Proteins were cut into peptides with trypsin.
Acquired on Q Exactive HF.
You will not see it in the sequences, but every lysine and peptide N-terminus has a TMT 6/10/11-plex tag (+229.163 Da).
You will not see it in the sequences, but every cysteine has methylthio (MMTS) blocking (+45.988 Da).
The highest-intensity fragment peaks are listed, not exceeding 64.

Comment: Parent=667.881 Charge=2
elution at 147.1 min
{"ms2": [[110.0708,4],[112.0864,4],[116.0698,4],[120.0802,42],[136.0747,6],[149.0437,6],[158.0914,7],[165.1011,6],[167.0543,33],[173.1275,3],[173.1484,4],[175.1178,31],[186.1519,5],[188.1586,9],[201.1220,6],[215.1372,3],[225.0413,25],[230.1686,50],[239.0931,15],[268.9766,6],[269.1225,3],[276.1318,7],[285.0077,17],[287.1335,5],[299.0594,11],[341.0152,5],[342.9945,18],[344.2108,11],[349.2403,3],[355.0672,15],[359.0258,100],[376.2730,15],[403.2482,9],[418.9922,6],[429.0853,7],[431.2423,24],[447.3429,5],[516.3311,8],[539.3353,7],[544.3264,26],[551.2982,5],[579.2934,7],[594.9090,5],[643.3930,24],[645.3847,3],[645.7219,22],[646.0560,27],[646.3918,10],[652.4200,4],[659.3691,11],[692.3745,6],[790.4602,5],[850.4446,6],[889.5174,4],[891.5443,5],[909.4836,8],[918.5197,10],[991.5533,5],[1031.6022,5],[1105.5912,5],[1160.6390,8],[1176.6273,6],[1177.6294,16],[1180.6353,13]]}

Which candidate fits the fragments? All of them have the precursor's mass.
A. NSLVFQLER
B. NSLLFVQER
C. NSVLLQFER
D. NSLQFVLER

Option A.

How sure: very high
Assigned peaks:
ion	m/z
tag ion	230.1686
imm. F	120.0802
y1	175.1178
b3	544.3264
b2	431.2423
b4	643.3930
b1	344.2108
parent-NH3++	659.3691
b6	918.5197
a2	403.2482
a3	516.3311
b8	1160.6390
y1-NH3	158.0914
y5	692.3745
b7	1031.6022
b5	790.4602
y8	991.5533
y2-NH3	287.1335
imm. R-NH3	112.0864